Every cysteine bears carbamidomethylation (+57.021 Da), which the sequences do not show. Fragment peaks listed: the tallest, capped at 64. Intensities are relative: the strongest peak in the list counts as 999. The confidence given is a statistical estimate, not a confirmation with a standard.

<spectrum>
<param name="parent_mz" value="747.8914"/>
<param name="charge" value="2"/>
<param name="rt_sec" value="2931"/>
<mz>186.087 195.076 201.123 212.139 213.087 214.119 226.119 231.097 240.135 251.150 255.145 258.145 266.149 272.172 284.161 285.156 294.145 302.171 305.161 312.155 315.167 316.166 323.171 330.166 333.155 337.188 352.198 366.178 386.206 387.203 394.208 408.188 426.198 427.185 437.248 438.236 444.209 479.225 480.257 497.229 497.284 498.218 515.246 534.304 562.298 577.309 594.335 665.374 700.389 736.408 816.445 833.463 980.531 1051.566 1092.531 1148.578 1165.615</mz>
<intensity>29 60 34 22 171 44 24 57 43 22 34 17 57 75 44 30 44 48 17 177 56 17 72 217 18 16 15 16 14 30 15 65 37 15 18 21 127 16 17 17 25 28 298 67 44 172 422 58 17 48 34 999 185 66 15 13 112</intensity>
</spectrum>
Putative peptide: (+42.01)-STVNAFPAAPPQPR
Conf.: near certain, 99%
Alternative assignments: n/a
Mods: acetylation on the N-terminus
Theoretical neutral mass: 1493.7627 Da
Explained intensity: 88%
From protein: PDZ domain-containing protein (LMXM_04_0710, E9AK54)
Protein positions: 2-15
Protein's organism: Leishmania mexicana
Peak identities: NA internal 186.087 | TV internal 201.123 | b(2)-H2O 213.087 | VN internal 214.119 | PQ internal 226.119 | b(2) 231.097 | PAA internal 240.135 | y(2)-NH3 255.145 | APP internal 266.149 | y(2) 272.172 | VNA internal 285.156 | a(3) 302.171 | b(3)-H2O 312.155 | TVN internal 315.167 | AFP internal 316.166 | PPQ internal 323.171 | b(3) 330.166 | NAF internal 333.155 | PAAP internal 337.188 | TVNA internal 386.206 | AFPA internal 387.203 | APPQ internal 394.208 | b(4)-H2O 426.198 | b(4)-NH3 427.185 | b(4) 444.209 | y(4)-NH3 480.257 | y(4) 497.284 | b(5)-NH3 498.218 | b(5) 515.246 | PAAPPQ internal 562.298 | y(5)-NH3 577.309 | y(5) 594.335 | y(6) 665.374 | y(7) 736.408 | y(8) 833.463 | y(9) 980.531 | y(10) 1051.566 | y(11)-NH3 1148.578 | y(11) 1165.615

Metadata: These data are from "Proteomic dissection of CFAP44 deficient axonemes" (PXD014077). Species sampled: Leishmania mexicana MHOM/GT/2001/U1103. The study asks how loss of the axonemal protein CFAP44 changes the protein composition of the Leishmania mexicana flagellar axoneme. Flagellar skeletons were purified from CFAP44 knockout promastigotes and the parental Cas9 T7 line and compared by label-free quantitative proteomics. Conditions of this sample: strain: MHOM/GT/2001/U1103 Cas9 T7; material: flagellar skeletons (axonemes) of promastigotes; genotype: parental (Cas9 T7); extract: detergent- and salt-insoluble flagellar skeleton fraction. The protease here was trypsin. Instrument: Q Exactive, HCD.